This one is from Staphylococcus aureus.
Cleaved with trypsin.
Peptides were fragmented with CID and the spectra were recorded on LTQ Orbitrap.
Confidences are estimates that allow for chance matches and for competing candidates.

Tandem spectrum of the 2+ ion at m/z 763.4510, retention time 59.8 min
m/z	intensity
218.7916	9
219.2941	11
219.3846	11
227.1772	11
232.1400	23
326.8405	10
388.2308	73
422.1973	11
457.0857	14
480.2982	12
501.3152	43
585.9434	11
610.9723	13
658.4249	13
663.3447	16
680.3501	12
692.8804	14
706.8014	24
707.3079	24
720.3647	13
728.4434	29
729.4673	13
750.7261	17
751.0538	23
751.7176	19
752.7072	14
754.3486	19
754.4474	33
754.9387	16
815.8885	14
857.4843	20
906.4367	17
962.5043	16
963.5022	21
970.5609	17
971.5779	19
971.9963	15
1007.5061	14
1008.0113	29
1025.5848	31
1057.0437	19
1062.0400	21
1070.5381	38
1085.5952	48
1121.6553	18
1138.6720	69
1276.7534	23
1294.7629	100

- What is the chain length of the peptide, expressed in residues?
  It contains 14 residues.

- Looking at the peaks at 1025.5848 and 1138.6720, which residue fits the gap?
  Here the gap is 113.0872, a match for leucine or isoleucine (L/I) with its residue mass of 113.0841.

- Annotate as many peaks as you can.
  227.1772 [internal-LI], 232.1400 [y2], 388.2308 [y4], 501.3152 [y5], 728.4434 [y7], 754.4474 [precursor-H2O++], 754.9387 [precursor-NH3++], 857.4843 [y8], 970.5609 [y9], 1025.5848 [b9], 1085.5952 [y10], 1121.6553 [b10-NH3], 1138.6720 [b10], 1276.7534 [b12-H2O], 1294.7629 [b12]

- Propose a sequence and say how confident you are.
  LTLIDLENILGVGR [0.99]

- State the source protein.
  Fic family protein (D7S40_04065, A0A641ADF6), residues 357 to 370 (other genes whose proteins hold it: 24).

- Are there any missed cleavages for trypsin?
  No, none.